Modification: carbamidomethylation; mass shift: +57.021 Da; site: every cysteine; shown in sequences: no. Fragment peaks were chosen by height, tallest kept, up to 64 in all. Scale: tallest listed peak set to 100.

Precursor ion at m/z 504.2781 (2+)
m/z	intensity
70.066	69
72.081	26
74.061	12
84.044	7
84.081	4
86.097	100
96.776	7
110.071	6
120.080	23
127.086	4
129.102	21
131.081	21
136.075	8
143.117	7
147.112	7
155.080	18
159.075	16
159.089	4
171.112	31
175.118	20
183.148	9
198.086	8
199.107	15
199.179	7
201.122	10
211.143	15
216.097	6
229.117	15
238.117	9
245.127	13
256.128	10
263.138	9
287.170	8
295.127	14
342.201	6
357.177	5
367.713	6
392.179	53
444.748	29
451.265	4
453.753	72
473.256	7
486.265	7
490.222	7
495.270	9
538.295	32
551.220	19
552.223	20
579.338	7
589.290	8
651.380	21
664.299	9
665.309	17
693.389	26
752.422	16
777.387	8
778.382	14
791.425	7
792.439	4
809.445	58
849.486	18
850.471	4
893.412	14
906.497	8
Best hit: TPGTISLYR [very strong, 99%]
Precursor mass error: -3.1 ppm; Backbone bonds with an ion: 7 of 8; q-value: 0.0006; Residues the ladder does not order: L7-Y8
Ions assigned:
70.066 Imm-P
74.061 a1
86.097 Imm-L/I
127.086 internal-PG-CO
131.081 internal-GT-CO
136.075 Imm-Y
155.080 internal-PG
159.075 internal-GT
171.112 a2
175.118 y1
199.107 b2
201.122 internal-IS
238.117 b3-H2O
256.128 b3
357.177 b4
367.713 y6-H2O²⁺
444.748 y8-H2O²⁺
451.265 y3
453.753 y8²⁺
495.270 prec-H2O²⁺
538.295 y4
651.380 y5
752.422 y6
809.445 y7
906.497 y8

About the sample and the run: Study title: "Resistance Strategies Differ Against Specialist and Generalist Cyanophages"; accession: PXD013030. The protease used was trypsin. The spectra come from Q Exactive, and fragmentation was by HCD.